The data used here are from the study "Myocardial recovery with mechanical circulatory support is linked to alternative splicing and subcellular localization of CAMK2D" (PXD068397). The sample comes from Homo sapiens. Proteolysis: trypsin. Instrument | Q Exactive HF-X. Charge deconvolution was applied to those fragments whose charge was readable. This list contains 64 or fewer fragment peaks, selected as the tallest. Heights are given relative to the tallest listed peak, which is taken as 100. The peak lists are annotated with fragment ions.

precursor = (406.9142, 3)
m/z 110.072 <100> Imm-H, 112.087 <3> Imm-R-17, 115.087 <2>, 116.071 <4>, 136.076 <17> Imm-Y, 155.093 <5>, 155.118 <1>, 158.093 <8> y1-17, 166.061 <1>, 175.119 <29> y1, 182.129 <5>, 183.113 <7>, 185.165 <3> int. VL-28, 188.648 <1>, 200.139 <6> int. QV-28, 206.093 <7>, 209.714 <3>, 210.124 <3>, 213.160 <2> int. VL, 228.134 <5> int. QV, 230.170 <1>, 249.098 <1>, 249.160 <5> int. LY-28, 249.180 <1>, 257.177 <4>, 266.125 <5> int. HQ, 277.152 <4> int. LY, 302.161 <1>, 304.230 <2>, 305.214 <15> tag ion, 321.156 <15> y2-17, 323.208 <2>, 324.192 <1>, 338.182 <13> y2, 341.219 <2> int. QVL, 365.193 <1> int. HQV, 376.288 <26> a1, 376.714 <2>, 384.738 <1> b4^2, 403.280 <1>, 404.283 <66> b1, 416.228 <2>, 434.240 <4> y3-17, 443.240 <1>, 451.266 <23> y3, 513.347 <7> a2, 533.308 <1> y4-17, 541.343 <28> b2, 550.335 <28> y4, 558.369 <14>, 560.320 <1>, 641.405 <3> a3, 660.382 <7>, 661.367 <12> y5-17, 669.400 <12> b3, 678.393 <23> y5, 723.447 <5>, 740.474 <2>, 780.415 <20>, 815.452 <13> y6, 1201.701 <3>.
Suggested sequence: [TMTpro]-VHQVLYR (99%)
Modified residues: a TMTpro tag on the N-terminus
Chemical formula: C50[13C]7H92N14[15N]2O13
Explained intensity: 81%
Cleavages seen: 6 of 6
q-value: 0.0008
From protein: Thiosulfate sulfurtransferase (TST, Q16762)
Position in protein: 2-8
Organism: Homo sapiens
Residues the ladder does not order: none